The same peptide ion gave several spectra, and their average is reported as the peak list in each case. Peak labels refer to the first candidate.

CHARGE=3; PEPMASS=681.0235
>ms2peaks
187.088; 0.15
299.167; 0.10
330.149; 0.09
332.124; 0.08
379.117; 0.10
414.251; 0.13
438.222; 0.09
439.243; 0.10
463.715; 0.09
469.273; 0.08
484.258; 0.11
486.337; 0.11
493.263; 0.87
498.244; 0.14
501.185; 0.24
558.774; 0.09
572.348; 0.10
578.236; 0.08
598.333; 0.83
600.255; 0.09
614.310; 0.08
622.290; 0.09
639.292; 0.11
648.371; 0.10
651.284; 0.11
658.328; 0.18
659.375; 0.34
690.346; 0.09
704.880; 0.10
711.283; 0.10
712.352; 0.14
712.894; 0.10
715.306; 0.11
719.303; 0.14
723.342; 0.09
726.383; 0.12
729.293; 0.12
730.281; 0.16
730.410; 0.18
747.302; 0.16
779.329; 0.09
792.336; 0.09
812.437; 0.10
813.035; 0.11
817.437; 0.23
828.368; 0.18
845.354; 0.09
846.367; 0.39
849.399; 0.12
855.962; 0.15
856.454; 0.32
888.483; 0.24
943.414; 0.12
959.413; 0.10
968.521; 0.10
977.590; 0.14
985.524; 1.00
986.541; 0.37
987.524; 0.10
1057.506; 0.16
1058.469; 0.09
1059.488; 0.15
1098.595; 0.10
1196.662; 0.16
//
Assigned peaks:
m/z 439.243: internal EVPI
m/z 484.258: y10-H2O++
m/z 493.263: y10++
m/z 501.185: b6-H2O
m/z 572.348: y5
m/z 598.333: y12++
m/z 600.255: b7-H2O
m/z 659.375: y6
m/z 719.303: a8
m/z 729.293: b8-H2O
m/z 730.410: y7
m/z 747.302: b8
m/z 812.437: y16++
m/z 817.437: y8
m/z 828.368: b9-H2O
m/z 846.367: b9
m/z 855.962: y17++
m/z 888.483: y9
m/z 943.414: b10
m/z 968.521: y10-NH3
m/z 985.524: y10
m/z 986.541: y10 iso1
m/z 1098.595: y11
Putative peptide: SGGESTVEVPIPASASATRPK (99%)
Modifications: none; Elemental formula: C86H145N25O32; Theoretical neutral mass: 2040.0487 Da; Share of listed intensity explained: 57%; Bonds covered: 11 of 20; Stretches of unproven order: S1-E4, T6-E8, A17-K21

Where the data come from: Species of origin: Zea mays. The method of fragmentation was CID.